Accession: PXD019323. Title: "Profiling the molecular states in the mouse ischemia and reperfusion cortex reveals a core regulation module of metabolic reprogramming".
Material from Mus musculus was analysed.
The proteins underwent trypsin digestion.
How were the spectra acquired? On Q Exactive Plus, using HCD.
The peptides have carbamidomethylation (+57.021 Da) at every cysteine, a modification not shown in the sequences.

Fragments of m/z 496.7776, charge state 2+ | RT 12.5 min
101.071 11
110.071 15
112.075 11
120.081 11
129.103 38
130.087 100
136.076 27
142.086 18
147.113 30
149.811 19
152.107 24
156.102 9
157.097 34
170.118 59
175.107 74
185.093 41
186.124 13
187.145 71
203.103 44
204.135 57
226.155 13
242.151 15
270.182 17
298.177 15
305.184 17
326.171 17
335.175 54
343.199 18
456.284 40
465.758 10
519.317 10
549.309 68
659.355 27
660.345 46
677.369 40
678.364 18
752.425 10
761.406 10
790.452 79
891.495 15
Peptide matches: {"TTLQK[+86.0368]MGK": 0.90}
Mods: hydroxyisobutyrylation on K5
Chemical formula: C42H77N11O14S
Theoretical neutral mass: 991.5372 Da
Matched intensity: 64%
Bond coverage: 7 of 7
Measured neutral mass: 991.541 Da
Peak assignments: {"101.071": "Q immonium", "129.103": "y1-H2O", "130.087": "y1-NH3", "147.113": "y1", "175.107": "a2", "185.093": "b2-H2O", "186.124": "y2-H2O", "203.103": "b2", "204.135": "y2", "242.151": "int LQ", "298.177": "b3-H2O", "335.175": "y3", "343.199": "int QK[+86.0368]", "456.284": "int LQK[+86.0368]", "549.309": "y4", "660.345": "y5-NH3", "677.369": "y5", "790.452": "y6", "891.495": "y7"}